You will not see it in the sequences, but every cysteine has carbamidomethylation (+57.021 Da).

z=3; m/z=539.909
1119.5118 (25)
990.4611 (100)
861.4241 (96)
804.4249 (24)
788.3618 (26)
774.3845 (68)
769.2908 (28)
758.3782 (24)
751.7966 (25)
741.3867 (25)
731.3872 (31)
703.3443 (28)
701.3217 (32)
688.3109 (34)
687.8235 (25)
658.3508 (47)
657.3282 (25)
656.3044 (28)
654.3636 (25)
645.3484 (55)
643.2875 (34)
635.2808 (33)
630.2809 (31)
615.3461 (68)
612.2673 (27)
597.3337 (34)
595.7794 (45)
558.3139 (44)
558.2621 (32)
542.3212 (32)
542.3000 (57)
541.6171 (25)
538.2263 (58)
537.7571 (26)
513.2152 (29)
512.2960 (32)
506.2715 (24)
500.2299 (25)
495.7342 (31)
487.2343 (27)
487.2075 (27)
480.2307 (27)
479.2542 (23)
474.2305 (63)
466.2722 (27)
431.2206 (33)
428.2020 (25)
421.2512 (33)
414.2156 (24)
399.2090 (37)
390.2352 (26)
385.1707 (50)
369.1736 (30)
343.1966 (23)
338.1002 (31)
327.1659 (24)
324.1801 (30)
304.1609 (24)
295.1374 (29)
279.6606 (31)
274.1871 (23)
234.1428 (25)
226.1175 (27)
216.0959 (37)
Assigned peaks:
| m/z | ion |
|---|---|
| 274.1871 | y2+ |
| 421.2512 | y3+ |
| 558.3139 | y4+ |
| 279.6606 | y4++ |
| 645.3484 | y5+ |
| 774.3845 | y6+ |
| 861.4241 | y7+ |
| 431.2206 | y7++ |
| 990.4611 | y8+ |
| 495.7342 | y8++ |
| 1119.5118 | y9+ |
| 595.7794 | y10++ |
| 687.8235 | y12++ |
| 630.2809 | y11-H2O++ |
| 216.0959 | a2+ |
| 385.1707 | internal EPSA |
Sequence: NEPSAEESESHFVR, near certain, 99%
PTMs: none
Elemental formula: C67H100N20O27
Theoretical neutral mass: 1616.7067 Da
Intensity explained: 33%
Backbone bonds with an ion: 10 of 13
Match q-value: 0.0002
Neutral mass: 1616.705 Da

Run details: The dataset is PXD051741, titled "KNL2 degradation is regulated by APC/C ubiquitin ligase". The sample was obtained from Arabidopsis thaliana. Recorded for this sample: extract: IgG bead affinity purification, in-gel tryptic digest. Peptides were produced with trypsin as the protease. Mass spectrometer: maXis.